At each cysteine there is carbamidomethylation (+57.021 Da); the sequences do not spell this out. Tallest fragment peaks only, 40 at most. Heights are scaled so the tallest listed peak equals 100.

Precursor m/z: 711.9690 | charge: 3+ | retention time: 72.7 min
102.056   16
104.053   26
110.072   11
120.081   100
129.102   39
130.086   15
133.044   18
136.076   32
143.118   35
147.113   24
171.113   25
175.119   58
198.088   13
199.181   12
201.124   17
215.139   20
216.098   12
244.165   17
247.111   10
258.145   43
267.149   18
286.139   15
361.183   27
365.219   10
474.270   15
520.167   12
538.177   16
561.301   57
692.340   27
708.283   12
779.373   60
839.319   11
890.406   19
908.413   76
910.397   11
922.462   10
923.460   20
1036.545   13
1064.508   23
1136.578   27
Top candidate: N[Deamidated]GSYDIGMACGVESMSLADR, probability 99%
Mods: deamidation on N1
Formula: C85H136N24O34S3
Calculated monoisotopic mass: 2132.8813 Da
Share of listed intensity explained: 58%
Source protein: 3-ketoacyl-CoA thiolase, peroxisomal (ACAA1, P09110)
Residues: 139-158
Taxon: Homo sapiens
Observed mass: 2132.885 Da
Order not shown by the fragments: N1-D5, I6-G7, A9-C10, G11-V12, A18-D19
Fragment matches:
| m/z | ion |
|---|---|
| 102.056 | Imm-E |
| 104.053 | Imm-M |
| 133.044 | Imm-C(cam) |
| 136.076 | Imm-Y |
| 143.118 | internal-IG-CO |
| 171.113 | internal-IG |
| 175.119 | y1 |
| 201.124 | internal-SL |
| 286.139 | internal-DIG |
| 361.183 | y3 |
| 474.270 | y4 |
| 520.167 | b5-H2O |
| 538.177 | b5 |
| 561.301 | y5 |
| 692.340 | y6 |
| 708.283 | b7 |
| 779.373 | y7 |
| 839.319 | b8 |
| 890.406 | y8-H2O |
| 908.413 | y8 |
| 1064.508 | y10 |

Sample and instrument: Sample organism: Homo sapiens. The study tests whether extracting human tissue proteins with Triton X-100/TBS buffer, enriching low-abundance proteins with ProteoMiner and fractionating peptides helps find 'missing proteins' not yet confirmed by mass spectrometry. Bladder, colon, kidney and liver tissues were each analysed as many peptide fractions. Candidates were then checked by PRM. The digesting enzyme was trypsin. Frag. method: HCD.